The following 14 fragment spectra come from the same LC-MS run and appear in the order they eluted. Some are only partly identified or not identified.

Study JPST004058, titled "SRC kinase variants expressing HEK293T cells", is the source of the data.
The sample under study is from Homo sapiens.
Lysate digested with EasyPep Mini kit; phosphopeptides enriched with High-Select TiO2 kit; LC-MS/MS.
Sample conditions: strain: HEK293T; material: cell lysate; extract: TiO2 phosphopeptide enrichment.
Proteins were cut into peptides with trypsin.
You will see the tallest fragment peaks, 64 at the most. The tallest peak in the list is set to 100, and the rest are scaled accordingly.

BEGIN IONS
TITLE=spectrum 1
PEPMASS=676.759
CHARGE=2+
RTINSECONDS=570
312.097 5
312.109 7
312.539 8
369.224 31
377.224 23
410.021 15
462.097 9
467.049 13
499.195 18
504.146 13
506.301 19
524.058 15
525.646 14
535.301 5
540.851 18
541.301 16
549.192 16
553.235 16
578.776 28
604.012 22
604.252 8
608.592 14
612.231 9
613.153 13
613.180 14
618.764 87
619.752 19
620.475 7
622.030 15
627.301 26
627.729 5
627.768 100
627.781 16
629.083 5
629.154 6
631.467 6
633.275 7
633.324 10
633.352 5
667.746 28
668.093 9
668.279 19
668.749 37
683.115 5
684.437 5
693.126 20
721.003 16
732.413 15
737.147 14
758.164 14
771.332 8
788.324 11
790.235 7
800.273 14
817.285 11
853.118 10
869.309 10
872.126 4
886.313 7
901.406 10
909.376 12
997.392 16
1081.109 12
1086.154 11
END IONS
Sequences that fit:
- EKS[+79.9663]KS[+79.9663]PS[+79.9663]PPR (prob. 98%)
Matched peaks: 369.224: y3 | 633.275: y5 | 800.273: y6 | 612.231: y9^2 | 553.235: b4 | 817.285: b6 | 535.301: y5-H3PO4 | 997.392: y8-H3PO4 | 499.195: y8-H3PO4^2 | 886.313: b7-H3PO4 | 627.768: p-H3PO4^2 | 667.746: p-H2O^2

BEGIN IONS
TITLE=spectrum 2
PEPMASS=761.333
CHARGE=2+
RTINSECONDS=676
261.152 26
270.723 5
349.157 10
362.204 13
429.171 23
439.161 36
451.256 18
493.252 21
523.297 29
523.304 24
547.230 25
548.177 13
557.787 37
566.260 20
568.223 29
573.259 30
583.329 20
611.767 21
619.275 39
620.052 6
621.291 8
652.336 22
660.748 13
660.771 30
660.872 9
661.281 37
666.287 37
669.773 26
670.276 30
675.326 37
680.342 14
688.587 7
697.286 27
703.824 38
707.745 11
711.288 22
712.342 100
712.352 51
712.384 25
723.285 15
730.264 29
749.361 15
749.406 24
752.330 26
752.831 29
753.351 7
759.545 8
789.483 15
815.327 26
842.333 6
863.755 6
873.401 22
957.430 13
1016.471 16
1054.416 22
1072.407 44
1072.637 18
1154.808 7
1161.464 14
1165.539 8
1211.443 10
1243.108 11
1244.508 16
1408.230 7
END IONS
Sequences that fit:
- ALQHTES[+79.9663]PSETNK (prob. 98%)
Matched peaks: 261.152: y2 | 362.204: y3 | 675.326: y6 | 842.333: y7 | 1072.407: y9 | 680.342: b6 | 873.401: y8-H3PO4 | 1054.416: y9-H2O | 660.748: y11-NH3^2 | 749.361: b7-H3PO4 | 1244.508: b11-NH3 | 652.336: a6 | 712.342: p-H3PO4^2 | 752.330: p-H2O^2 | 752.831: p-NH3^2

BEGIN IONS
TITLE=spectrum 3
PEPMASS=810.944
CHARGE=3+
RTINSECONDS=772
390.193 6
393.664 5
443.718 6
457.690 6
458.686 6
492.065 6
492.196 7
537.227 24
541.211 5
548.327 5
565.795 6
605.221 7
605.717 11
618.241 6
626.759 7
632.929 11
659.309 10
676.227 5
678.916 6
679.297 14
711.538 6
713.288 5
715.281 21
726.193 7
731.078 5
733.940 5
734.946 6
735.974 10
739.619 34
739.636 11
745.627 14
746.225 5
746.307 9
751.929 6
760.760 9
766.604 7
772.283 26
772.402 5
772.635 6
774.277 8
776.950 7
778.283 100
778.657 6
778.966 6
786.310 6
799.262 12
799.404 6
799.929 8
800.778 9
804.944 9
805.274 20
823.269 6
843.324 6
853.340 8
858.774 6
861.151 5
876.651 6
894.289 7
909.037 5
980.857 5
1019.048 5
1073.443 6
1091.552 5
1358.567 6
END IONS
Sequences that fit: not identified

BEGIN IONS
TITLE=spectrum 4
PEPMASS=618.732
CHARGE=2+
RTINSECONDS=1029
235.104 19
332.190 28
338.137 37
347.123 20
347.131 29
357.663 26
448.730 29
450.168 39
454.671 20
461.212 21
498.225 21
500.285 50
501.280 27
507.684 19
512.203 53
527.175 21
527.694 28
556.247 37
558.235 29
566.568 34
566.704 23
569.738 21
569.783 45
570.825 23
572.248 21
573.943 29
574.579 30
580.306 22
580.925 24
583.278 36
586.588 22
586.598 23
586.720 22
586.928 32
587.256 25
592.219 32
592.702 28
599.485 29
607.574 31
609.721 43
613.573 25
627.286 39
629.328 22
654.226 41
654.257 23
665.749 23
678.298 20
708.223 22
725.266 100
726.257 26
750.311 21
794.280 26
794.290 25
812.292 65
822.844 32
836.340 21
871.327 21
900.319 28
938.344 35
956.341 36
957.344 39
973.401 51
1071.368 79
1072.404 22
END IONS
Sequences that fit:
- RNSS[+79.9663]EASSGDF (prob. 60%)
- RNS[+79.9663]SEASSGDF (prob. 40%)
Matched peaks for the leading candidate: 338.137: y3 | 512.203: y5 | 654.226: b5 | 725.266: b6 | 812.292: b7 | 450.168: b8^2 | 956.341: b9 | 1071.368: b10 | 556.247: b5-H3PO4 | 627.286: b6-H3PO4 | 708.223: b6-NH3 | 794.280: b7-H2O | 357.663: b7-H3PO4^2 | 938.344: b9-H2O | 973.401: b10-H3PO4 | 527.175: b10-H2O^2 | 569.738: p-H3PO4^2 | 609.721: p-H2O^2 | 347.123: internal SSGD | 957.344: b9 M+1

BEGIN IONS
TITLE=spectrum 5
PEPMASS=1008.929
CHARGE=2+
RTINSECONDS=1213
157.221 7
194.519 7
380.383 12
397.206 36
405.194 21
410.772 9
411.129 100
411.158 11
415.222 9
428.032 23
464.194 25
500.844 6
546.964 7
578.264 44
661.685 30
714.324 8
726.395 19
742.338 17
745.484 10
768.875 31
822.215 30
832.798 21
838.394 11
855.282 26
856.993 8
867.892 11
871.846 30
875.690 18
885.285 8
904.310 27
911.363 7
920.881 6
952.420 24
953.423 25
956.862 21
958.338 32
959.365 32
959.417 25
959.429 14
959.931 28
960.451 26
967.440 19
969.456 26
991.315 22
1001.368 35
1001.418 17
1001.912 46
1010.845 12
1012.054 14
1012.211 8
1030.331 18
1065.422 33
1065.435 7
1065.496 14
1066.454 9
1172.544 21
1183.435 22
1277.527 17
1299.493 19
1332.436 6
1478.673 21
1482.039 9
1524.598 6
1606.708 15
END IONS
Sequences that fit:
- SNPHAAYPNPGPSTSQPQS[+79.9663] (prob. 45%)
Matched peaks: 411.129: y3 | 911.363: y8 | 1065.422: y10 | 578.264: b6 | 838.394: b8 | 952.420: b9 | 1478.673: b15 | 1606.708: b16 | 967.440: y10-H3PO4 | 959.931: p-H3PO4^2 | 953.423: b9 M+1

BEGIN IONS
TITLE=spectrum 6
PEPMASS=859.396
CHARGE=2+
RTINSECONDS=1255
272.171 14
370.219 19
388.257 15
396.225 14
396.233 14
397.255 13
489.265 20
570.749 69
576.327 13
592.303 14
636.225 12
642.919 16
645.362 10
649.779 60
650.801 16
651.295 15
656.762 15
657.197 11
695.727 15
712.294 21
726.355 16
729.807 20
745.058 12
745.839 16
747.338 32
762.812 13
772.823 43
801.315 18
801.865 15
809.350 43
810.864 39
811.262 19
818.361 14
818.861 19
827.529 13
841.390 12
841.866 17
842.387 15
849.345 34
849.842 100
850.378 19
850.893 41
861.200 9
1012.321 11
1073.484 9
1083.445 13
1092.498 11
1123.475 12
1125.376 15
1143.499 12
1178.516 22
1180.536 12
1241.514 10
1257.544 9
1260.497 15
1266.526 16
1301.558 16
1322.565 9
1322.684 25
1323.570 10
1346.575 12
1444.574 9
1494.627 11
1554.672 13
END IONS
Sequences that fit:
- PQAVGSSNY[+79.9663]ASTSAGLK (prob. 20%)
- PQAVGSSNYAS[+79.9663]TSAGLK (prob. 15%)
Matched peaks for the leading candidate: 388.257: y4 | 576.327: y6 | 1178.516: y11 | 1322.565: y13 | 810.864: y16^2 | 396.225: b4 | 645.362: y7-H2O | 1073.484: y10-H2O | 801.865: y16-H2O^2 | 1554.672: b16-NH3 | 850.378: p-H2O^2 | 850.893: p-NH3^2 | 1323.570: y13 M+1

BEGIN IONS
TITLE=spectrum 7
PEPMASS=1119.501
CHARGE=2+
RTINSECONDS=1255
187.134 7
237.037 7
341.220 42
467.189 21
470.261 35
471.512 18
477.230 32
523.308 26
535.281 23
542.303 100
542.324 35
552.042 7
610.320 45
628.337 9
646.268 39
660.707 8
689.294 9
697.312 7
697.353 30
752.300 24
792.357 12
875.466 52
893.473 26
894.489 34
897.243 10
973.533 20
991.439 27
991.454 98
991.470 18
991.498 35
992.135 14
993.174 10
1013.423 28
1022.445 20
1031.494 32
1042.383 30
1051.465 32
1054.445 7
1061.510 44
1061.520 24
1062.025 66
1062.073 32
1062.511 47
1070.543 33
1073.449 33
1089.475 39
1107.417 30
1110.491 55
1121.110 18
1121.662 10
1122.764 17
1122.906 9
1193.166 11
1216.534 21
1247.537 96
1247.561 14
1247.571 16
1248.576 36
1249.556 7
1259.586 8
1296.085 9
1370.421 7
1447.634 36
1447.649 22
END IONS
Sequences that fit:
- VLQEASS[+79.9663]PVPQETNSNTDNK (prob. 70%)
- VLQEAS[+79.9663]SPVPQETNSNTDNK (prob. 15%)
Matched peaks for the leading candidate: 477.230: y4 | 792.357: y7 | 1022.445: y9 | 1247.561: y11 | 1013.423: y18^2 | 341.220: b3 | 470.261: b4 | 628.337: b6 | 991.454: b9 | 610.320: b6-H2O | 697.353: b7-H3PO4 | 893.473: b9-H3PO4 | 1110.491: p-H2O^2

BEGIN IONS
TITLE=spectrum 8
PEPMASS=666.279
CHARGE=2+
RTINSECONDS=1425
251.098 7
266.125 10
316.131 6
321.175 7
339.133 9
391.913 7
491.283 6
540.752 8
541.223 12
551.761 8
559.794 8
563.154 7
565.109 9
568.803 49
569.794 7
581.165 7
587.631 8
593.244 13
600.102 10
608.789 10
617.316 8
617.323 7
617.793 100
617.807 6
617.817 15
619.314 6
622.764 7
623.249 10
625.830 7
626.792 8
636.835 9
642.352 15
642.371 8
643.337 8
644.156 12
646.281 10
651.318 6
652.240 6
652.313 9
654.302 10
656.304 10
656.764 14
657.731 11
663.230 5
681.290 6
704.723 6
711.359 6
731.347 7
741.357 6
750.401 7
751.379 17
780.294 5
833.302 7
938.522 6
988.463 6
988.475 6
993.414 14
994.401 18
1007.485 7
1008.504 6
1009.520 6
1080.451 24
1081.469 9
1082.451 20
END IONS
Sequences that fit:
- SYSY[+79.9663]VC[+57.0215]GISSK selected as M+1 (prob. 75%)
Matched peaks: 321.175: y3 | 491.283: y5 | 651.318: y6 | 993.414: y8 | 1080.451: y9 | 251.098: b2 | 581.165: b4 | 563.154: b4-H2O | 656.764: p-H2O^2

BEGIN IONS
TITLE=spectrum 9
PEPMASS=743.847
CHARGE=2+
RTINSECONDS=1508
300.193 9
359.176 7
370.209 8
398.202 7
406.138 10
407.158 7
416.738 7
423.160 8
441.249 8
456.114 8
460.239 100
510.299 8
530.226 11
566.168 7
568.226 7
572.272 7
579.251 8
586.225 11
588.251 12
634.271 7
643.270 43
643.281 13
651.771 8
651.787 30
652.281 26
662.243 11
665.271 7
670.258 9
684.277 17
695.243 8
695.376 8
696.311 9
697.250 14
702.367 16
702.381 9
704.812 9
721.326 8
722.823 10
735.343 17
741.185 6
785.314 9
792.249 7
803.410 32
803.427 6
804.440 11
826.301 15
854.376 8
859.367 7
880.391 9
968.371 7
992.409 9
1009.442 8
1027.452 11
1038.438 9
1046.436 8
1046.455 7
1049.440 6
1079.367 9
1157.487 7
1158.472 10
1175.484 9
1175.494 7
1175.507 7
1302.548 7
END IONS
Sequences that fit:
- ALQQY[+79.9663]TLEPSEK (prob. 65%)
Matched peaks: 460.239: y4 | 702.367: y6 | 803.410: y7 | 1046.436: y8 | 1302.548: y10 | 651.787: y10^2 | 441.249: b4 | 684.277: b5 | 785.314: b6 | 1027.452: b8 | 1157.487: y9-NH3 | 579.251: y9-NH3^2 | 643.270: y10-NH3^2 | 880.391: b7-H2O | 1009.442: b8-H2O | 735.343: p-NH3^2 | 370.209: internal LQQ | 586.225: internal QY[+79.9663]TL

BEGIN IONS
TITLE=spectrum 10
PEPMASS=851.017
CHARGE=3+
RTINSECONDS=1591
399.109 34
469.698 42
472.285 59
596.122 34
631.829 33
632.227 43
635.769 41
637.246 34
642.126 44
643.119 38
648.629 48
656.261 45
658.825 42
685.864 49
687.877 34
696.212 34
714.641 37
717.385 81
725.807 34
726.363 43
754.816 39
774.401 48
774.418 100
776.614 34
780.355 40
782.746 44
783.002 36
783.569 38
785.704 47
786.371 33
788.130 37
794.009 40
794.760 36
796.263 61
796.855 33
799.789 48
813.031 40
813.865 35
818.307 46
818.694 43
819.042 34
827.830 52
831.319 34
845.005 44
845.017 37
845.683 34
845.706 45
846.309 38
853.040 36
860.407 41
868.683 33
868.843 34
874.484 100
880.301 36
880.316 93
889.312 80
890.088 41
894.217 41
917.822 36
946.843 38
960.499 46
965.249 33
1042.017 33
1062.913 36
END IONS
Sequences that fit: unidentified

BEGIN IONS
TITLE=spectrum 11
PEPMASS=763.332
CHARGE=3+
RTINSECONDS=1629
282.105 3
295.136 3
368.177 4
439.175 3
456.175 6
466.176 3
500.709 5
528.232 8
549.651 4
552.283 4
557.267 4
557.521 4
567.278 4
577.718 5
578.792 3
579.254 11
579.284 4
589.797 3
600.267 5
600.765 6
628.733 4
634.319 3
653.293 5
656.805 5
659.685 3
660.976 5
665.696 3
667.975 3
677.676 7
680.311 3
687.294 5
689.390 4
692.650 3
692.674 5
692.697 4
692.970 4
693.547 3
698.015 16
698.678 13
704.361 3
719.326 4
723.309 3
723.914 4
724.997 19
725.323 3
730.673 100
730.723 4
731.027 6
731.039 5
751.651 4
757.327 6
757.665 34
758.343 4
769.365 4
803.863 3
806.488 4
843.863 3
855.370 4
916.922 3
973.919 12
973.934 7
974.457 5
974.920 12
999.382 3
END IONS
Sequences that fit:
- NPEDKS[+79.9663]PQLSLS[+79.9663]PRPAS[+79.9663]PK (prob. 50%)
- NPEDKS[+79.9663]PQLS[+79.9663]LSPRPAS[+79.9663]PK (prob. 40%)
Matched peaks for the leading candidate: 579.254: y5 | 368.177: y6^2 | 600.267: y10^2 | 656.805: y11^2 | 769.365: y13^2 | 916.922: y15^2 | 692.970: y17^3 | 725.323: y18^3 | 456.175: b4 | 855.370: b14^2 | 803.863: y14-H3PO4^2 | 843.863: y14-H2O^2 | 653.293: b6-H3PO4 | 973.919: b17-H3PO4^2 | 730.673: p-H3PO4^3 | 757.327: p-H2O^3 | 757.665: p-NH3^3 | 600.765: y10^2 M+1

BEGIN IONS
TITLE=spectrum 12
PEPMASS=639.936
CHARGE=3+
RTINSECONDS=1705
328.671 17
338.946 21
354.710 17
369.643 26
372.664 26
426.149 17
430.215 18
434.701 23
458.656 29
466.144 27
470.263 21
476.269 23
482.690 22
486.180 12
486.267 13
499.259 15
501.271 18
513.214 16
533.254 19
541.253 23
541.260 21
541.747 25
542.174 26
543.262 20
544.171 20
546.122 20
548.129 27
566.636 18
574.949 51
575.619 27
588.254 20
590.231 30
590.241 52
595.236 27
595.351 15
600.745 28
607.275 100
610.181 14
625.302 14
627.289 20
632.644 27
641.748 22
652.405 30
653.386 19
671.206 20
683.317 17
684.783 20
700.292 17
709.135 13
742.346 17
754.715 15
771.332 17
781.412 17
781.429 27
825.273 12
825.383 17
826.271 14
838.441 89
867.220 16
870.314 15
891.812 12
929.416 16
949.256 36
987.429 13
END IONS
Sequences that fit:
- T[+79.9663]RS[+79.9663]PS[+79.9663]PTLGESLAPHK (prob. 50%)
Matched peaks: 781.412: y7 | 838.441: y8 | 476.269: y9^2 | 671.206: b5-H3PO4 | 949.256: b7-H2O | 684.783: b12-H3PO4^2 | 607.275: p-H3PO4^3

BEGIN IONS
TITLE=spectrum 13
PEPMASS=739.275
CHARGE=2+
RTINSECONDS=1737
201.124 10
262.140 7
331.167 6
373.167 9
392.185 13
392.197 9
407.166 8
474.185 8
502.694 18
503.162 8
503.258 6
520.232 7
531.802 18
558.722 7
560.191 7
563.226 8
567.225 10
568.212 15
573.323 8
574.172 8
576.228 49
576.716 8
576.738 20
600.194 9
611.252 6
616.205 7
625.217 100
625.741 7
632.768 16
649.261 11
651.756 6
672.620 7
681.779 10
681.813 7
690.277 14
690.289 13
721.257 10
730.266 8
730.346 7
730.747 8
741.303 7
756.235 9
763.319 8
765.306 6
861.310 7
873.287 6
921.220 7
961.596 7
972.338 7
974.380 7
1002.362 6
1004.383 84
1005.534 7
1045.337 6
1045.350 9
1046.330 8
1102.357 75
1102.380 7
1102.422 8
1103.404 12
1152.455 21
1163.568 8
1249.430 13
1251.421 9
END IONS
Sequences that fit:
- DLFGS[+79.9663]DNEEEDK (prob. 99%)
Matched peaks: 262.140: y2 | 520.232: y4 | 649.261: y5 | 763.319: y6 | 1045.337: y8 | 1102.357: y9 | 1249.430: y10 | 625.217: y10^2 | 373.167: y3-H2O | 861.310: y7-NH3 | 474.185: y8-H3PO4^2 | 1004.383: y9-H3PO4 | 502.694: y9-H3PO4^2 | 576.228: y10-H3PO4^2 | 616.205: y10-H2O^2 | 632.768: y11-H3PO4^2 | 201.124: a2 | 690.289: p-H3PO4^2 | 730.266: p-H2O^2 | 503.162: internal EEED

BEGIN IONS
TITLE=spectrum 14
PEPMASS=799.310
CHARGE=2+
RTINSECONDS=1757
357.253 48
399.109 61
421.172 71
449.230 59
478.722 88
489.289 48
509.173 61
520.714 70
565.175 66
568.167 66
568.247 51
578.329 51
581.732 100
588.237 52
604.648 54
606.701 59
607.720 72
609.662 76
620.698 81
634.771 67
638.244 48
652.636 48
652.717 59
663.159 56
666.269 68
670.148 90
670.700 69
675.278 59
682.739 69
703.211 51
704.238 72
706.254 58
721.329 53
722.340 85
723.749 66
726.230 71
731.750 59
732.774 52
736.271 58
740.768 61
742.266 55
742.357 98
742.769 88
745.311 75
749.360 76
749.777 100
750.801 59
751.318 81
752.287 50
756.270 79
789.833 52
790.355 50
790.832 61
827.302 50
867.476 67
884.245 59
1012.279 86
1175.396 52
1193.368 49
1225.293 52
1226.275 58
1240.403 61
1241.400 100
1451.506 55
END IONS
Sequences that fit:
- PYT[+79.9663]C[+57.0215]EEC[+57.0215]GNIFK (prob. 20%)
- PY[+79.9663]TC[+57.0215]EEC[+57.0215]GNIFK (prob. 20%)
Matched peaks for the leading candidate: 578.329: y5 | 1451.506: b11 | 721.329: y6-NH3 | 742.266: y11-NH3^2 | 742.769: y11-NH3^2 M+1